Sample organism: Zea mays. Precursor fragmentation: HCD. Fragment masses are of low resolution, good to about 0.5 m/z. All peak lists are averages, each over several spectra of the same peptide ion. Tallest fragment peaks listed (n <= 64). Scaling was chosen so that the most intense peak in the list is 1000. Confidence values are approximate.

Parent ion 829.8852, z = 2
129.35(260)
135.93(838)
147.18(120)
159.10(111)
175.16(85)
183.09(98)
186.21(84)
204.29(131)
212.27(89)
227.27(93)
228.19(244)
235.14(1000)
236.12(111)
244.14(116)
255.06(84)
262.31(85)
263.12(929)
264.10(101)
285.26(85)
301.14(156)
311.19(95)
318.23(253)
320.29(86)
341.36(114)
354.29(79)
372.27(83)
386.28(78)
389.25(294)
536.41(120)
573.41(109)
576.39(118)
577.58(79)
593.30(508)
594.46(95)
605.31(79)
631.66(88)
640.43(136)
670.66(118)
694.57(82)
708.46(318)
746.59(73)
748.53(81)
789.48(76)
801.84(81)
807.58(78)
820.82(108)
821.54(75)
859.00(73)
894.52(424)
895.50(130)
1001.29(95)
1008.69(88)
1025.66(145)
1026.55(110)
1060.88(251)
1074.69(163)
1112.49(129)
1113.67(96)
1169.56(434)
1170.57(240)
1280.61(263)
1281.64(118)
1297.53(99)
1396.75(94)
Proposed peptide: VYVQGSMWDGFANGK
Match probability: 0.99
Other contenders: nothing close
Chemical formula: C75H107N19O22S
Explained intensity: 68%
Bond coverage: 13 of 14
Order not shown by the fragments: V1-Y2
Peak identities:
- y1 +K, 147.18
- y2 +G, 204.29
- y3 +N, 318.23
- y4 +A, 389.25
- y5 +F, 536.41
- y6 +G, 593.30
- y7 +D, 708.46
- y8 +W, 894.52
- y9 +M, 1025.66
- y10 +S, 1112.49
- y11 +G, 1169.56
- y12 +Q, 1297.53
- y13 +V, 1396.75
- b2 +VY, 263.12
- y2-H2O, 186.21
- y3-NH3, 301.14
- y4-NH3, 372.27
- y12-NH3, 1280.61
- b7-NH3, 748.53
- a2, 235.14
- y6-NH3 or y11-H2O++, 576.39
- p-H2O++, 820.82
- immonium Y, 135.93
- immonium W, 159.10
- y6 M+1, 594.46
- y8 M+1, 895.50
- y9 M+1, 1026.55
- y10 M+1, 1113.67
- y11 M+1, 1170.57
- y12-NH3 M+1, 1281.64